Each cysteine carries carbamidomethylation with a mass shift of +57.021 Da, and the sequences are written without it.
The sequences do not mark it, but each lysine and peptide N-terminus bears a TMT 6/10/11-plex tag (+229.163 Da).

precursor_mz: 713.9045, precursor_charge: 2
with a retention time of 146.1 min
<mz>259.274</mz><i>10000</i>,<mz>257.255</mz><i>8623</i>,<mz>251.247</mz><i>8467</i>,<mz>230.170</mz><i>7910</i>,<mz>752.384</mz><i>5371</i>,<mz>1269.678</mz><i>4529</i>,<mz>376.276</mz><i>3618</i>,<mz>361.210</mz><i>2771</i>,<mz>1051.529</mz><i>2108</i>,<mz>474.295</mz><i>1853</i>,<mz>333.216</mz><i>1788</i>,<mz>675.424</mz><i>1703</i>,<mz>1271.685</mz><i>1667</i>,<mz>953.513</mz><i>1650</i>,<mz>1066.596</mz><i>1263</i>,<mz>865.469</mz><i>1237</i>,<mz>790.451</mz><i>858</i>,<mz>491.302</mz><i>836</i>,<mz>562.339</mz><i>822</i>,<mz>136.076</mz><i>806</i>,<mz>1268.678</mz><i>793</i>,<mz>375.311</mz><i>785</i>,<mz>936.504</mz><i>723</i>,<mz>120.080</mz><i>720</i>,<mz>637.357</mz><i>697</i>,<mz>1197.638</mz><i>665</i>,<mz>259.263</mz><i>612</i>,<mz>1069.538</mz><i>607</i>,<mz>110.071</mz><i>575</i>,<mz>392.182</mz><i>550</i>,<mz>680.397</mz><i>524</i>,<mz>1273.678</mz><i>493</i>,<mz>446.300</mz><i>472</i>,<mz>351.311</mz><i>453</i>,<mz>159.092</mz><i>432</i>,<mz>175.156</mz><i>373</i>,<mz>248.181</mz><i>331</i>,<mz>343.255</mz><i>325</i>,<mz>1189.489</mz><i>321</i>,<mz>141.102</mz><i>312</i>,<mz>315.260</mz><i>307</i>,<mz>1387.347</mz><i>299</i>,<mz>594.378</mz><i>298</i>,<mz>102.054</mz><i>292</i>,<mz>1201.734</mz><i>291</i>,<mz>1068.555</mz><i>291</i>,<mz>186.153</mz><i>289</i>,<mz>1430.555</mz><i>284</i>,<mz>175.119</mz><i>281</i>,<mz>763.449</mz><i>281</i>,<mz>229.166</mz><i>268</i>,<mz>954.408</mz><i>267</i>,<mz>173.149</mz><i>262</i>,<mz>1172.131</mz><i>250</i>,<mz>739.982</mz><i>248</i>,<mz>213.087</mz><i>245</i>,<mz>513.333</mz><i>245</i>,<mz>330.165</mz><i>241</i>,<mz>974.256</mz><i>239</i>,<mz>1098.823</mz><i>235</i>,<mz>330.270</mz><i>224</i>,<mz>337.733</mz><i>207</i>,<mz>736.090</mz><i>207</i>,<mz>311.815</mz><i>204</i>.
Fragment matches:
| m/z | ion |
|---|---|
| 376.276 | y1 |
| 491.302 | y2 |
| 562.339 | y3 |
| 675.424 | y4 |
| 790.451 | y5 |
| 953.513 | y6 |
| 1066.596 | y7 |
| 361.210 | b1 |
| 474.295 | b2 |
| 637.357 | b3 |
| 752.384 | b4 |
| 865.469 | b5 |
| 936.504 | b6 |
| 1051.529 | b7 |
| 333.216 | a1 |
| 446.300 | a2 |
| 392.182 | int LYD |
| 136.076 | immonium Y |
| 230.170 | whole tag |
Shortlist: {"MLYDLADK": "99%"}
Theoretical neutral mass: 1425.7943 Da
Precursor error: +0.1 ppm
Bonds covered: 7 of 7
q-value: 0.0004
Organism: Mytilus galloprovincialis
Measured neutral mass: 1425.794 Da

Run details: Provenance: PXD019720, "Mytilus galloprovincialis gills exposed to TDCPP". Sample: Mytilus galloprovincialis. Sample conditions: run type: fraction series; material: gills; mixed conditions: control, solvent control (acetone) and TDCPP 10 µg/L at 7 and 28 days; extract: high pH reversed-phase peptide fraction; fraction: fraction 5. Digested with trypsin. Acquisition instrument: LTQ Orbitrap Elite.